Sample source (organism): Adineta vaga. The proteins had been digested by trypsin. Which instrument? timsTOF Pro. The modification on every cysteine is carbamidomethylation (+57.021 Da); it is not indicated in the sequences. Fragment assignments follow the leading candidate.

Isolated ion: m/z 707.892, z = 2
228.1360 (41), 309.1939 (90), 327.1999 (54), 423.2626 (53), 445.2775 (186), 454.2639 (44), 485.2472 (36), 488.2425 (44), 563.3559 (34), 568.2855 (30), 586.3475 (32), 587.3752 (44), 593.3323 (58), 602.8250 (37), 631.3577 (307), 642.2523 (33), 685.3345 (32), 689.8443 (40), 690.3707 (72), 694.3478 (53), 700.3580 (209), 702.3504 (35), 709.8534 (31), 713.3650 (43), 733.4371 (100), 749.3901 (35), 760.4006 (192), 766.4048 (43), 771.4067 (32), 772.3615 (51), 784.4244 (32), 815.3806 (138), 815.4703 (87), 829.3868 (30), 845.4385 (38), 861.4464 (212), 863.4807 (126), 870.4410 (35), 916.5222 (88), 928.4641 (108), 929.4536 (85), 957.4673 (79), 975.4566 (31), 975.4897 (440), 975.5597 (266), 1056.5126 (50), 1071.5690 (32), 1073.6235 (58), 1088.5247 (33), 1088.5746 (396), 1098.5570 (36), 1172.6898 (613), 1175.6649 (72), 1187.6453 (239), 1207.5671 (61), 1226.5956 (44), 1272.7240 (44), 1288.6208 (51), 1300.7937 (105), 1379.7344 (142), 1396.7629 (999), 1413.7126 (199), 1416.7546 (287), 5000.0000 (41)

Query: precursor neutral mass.
1413.769 Da. Working: subtract the proton mass 1.00728 from the m/z, then multiply by 2.

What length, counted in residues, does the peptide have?
It contains 13 residues.

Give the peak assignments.
y5 (445.2775) | y6 +W (631.3577) | y7 +E (760.4006) | y8 +T (861.4464) | y9 +N (975.4897) | y10 +I (1088.5746) | y11 +V (1187.6453) | b2 +QV (228.1360) | b3 +V (327.1999) | b7 (784.4244) | b10 +WGA (1098.5570) | b3-H2O (309.1939) | b4-NH3 (423.2626) | b7-H2O (766.4048)

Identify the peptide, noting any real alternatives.
QVVINTEWGALGK (99%)

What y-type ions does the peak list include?
y5, y6, y7, y8, y9, y10 and y11.

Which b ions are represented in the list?
b2, b3, b7 and b10.

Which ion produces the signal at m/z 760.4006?
At m/z 760.4006: y7, corresponding to the last 7 residues (EWGALGK), charge 1+.